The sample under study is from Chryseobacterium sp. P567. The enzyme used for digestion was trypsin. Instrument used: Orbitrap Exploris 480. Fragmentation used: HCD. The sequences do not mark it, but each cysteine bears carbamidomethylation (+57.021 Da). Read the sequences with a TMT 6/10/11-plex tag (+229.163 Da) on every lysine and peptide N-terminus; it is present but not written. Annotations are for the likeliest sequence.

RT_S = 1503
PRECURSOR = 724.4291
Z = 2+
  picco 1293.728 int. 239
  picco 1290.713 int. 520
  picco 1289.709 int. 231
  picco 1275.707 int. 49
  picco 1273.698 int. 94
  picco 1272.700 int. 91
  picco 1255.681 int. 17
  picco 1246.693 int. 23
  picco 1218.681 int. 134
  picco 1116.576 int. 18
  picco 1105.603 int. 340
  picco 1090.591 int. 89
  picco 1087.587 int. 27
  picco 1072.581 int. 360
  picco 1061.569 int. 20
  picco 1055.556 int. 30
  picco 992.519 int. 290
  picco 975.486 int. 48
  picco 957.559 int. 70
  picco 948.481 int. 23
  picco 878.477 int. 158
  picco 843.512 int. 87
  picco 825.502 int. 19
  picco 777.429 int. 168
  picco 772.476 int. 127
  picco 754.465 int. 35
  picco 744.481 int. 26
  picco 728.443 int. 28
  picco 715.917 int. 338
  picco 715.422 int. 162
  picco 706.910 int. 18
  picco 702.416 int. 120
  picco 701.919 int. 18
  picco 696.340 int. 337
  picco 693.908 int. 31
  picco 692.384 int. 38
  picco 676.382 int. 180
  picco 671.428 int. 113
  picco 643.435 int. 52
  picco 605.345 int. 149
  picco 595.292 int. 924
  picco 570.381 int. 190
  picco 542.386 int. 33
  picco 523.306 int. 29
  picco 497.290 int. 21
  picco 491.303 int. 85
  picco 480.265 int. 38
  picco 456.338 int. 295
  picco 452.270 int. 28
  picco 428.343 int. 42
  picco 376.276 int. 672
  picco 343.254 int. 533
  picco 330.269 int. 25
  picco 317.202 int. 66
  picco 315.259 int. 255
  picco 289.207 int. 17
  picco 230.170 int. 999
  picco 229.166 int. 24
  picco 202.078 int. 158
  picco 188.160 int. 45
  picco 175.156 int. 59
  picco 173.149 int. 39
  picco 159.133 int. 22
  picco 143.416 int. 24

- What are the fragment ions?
  m/z 230.17: cleaved tag
m/z 315.26: a(1)
m/z 343.25: b(1)
m/z 376.28: y(1)
m/z 428.34: a(2)
m/z 456.34: b(2)
m/z 491.30: y(2)
m/z 542.39: a(3)
m/z 570.38: b(3)
m/z 605.35: y(3)
m/z 643.44: a(4)
m/z 671.43: b(4)
m/z 676.38: y(4)
m/z 715.42: precursor-H2O^2
m/z 715.92: precursor-NH3^2
m/z 744.48: a(5)
m/z 754.47: b(5)-H2O
m/z 772.48: b(5)
m/z 777.43: y(5)
m/z 825.50: b(6)-H2O
m/z 843.51: b(6)
m/z 878.48: y(6)
m/z 957.56: b(7)
m/z 975.49: y(7)-NH3
m/z 992.52: y(7)
m/z 1055.56: b(8)-NH3
m/z 1072.58: b(8)
m/z 1087.59: y(8)-H2O
m/z 1105.60: y(8)

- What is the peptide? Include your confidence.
  LLNTTANDK, 99%

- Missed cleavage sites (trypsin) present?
  There are none.